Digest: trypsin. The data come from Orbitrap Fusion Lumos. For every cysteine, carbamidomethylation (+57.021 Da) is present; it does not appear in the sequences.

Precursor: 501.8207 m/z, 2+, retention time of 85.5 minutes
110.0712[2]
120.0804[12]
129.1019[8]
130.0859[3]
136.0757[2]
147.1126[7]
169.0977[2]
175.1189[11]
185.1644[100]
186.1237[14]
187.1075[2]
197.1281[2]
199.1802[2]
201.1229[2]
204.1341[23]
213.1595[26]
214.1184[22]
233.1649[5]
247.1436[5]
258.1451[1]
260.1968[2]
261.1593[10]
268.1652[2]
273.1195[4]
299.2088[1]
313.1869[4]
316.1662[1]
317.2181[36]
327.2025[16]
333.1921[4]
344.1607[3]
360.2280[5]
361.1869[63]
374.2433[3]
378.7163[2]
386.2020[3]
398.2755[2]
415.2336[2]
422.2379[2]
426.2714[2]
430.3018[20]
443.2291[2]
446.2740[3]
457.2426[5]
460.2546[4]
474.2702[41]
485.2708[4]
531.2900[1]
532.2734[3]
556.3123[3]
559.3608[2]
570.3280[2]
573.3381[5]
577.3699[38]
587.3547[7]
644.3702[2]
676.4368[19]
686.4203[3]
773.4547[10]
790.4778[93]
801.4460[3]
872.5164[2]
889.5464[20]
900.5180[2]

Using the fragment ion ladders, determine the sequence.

In neutral form, the 2+ precursor at m/z 501.8207 has a mass of 1001.627 Da.

y series | from C-terminus | start H2O + H+ (19.018):
y1 147.1126: +128.0948 = K
y2 204.1341: +57.0215 = G
y3 317.2181: +113.0840 = L/I
y4 430.3018: +113.0837 = L/I
y5 577.3699: +147.0681 = F
y6 676.4368: +99.0669 = V
y7 790.4778: +114.0410 = N
y8 889.5464: +99.0686 = V
Gap between the last y ion and the whole peptide (MH+): 113.09 = L/I

b series, read from the N-terminus, starting from a proton (1.007):
b2 213.1595: +212.1522 = possibly L/I + V
b3 327.2025: +114.0430 = N
b4 426.2714: +99.0689 = V
b5 573.3381: +147.0667 = F
b6 686.4203: +113.0822 = L/I
MH+ less water exceeds the last b ion by 298.20, corresponding to a stretch of undetermined residues

Match = LVNVFIIGK, mass (calc.) = 1001.627 Da. The steps do not tell L from I, so the letters chosen there are not shown by the ladders.

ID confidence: confident, 99%
Annotated peaks: immonium F 120.0804; y1-H2O 129.1019; y1-NH3 130.0859; y1 147.1126; a2 185.1644; y2-H2O 186.1237; y2-NH3 187.1075; y2 204.1341; b2 213.1595; VN internal 214.1184; FI-CO internal 233.1649; VF internal 247.1436; FI internal 261.1593; a3 299.2088; VNV internal 313.1869; y3 317.2181; b3 327.2025; VFI internal 360.2280; NVF internal 361.1869; FII internal 374.2433; a4 398.2755; b4 426.2714; y4 430.3018; VNVF internal 460.2546; NVFI internal 474.2702; b5-NH3 556.3123; b5 573.3381; y5 577.3699; y6 676.4368; b6 686.4203; y7-NH3 773.4547; y7 790.4778; y8-NH3 872.5164; y8 889.5464